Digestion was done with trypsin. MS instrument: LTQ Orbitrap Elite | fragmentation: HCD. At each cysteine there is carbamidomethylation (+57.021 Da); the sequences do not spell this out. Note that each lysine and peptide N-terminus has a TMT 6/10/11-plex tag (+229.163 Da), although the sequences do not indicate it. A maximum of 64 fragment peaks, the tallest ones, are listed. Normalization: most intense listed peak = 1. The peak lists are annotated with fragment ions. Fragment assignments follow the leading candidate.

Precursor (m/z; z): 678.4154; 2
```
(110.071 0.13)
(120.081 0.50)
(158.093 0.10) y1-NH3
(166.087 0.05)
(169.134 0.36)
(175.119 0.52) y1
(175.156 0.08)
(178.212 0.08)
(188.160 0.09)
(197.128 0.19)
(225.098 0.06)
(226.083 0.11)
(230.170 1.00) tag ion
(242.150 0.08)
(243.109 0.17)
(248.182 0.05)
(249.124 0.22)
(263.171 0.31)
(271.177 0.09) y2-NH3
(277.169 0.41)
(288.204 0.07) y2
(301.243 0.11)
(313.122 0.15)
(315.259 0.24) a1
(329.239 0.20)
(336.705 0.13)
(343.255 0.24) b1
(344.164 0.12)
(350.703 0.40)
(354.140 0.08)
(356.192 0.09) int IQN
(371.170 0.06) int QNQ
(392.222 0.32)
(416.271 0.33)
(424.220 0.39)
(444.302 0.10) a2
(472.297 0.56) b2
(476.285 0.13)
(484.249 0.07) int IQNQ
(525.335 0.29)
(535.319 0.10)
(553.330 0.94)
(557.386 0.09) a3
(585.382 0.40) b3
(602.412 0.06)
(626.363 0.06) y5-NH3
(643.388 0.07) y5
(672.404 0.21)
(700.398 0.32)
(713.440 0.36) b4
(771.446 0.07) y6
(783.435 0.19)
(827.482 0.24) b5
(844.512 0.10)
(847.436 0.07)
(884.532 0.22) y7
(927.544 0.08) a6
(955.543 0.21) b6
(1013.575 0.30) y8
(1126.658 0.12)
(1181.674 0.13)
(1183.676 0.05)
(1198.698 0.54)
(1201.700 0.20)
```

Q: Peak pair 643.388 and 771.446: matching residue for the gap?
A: Subtraction gives 128.058, which matches the residue mass of glutamine (Q) (128.059).

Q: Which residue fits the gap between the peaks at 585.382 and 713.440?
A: Peak-to-peak difference 128.058; matches glutamine (Q), residue mass 128.059.

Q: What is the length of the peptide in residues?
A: 9 residues long.

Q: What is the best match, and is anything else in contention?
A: IEIQNQLLR
Conf.: 0.99